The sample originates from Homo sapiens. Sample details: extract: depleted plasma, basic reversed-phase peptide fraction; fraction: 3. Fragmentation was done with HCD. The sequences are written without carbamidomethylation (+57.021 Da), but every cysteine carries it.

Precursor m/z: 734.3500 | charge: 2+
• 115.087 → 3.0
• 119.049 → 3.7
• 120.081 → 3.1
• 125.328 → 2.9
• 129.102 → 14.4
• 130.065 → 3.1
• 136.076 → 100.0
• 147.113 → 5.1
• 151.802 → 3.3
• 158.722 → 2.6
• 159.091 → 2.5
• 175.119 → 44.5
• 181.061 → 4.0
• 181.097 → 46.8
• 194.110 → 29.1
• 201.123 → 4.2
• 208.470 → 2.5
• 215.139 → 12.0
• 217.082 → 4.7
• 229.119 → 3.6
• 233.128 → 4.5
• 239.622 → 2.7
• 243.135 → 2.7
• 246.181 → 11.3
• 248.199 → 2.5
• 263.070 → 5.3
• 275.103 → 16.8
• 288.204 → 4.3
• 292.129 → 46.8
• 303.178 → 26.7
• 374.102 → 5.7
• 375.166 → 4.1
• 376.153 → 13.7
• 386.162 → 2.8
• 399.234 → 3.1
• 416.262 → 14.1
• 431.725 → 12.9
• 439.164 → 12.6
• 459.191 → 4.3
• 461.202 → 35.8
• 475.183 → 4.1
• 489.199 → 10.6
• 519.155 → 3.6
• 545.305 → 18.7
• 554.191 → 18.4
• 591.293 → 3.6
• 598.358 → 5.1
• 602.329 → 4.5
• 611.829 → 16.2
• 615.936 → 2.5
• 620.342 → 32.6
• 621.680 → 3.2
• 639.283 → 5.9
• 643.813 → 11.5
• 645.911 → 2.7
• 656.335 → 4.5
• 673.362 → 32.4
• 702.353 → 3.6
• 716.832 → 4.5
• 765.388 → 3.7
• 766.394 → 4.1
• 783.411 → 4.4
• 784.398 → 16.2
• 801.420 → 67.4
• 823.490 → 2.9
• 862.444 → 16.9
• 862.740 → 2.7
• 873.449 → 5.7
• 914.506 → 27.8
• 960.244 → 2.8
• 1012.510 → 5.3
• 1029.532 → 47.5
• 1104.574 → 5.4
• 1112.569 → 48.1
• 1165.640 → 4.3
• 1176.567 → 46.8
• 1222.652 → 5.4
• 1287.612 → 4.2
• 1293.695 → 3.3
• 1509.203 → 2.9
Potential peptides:
#1 YQM[+15.9949]DIQQELQR	99%
Elemental formula: C61H98N18O22S | Explained intensity: 64% | From protein: Apolipoprotein B-100 (APOB, P04114) | Position in protein: 2524-2534 | Protein's organism: Homo sapiens
Peak identities:
y1 175.119
y2 303.178
y3 416.262
y4 545.305
y5 673.362
y6 801.420
y7 914.506
y8 1029.532
y9 1176.567
b2 292.129
b3 439.164
b4 554.191
y3-NH3 399.234
y5-NH3 656.335
y6-H2O 783.411
y6-NH3 784.398
y8-NH3 1012.510
y9-CH4SO 1112.569
y10-H2O++ 643.813
b2-NH3 275.103
b3-CH4SO 375.166
p-CH4SO++ 702.353
internal DI-CO 201.123
internal EL-CO 215.139
internal DI 229.119
internal EL 243.135
internal M[+15.9949]D 263.070
internal M[+15.9949]DI 376.153
imm(Y) 136.076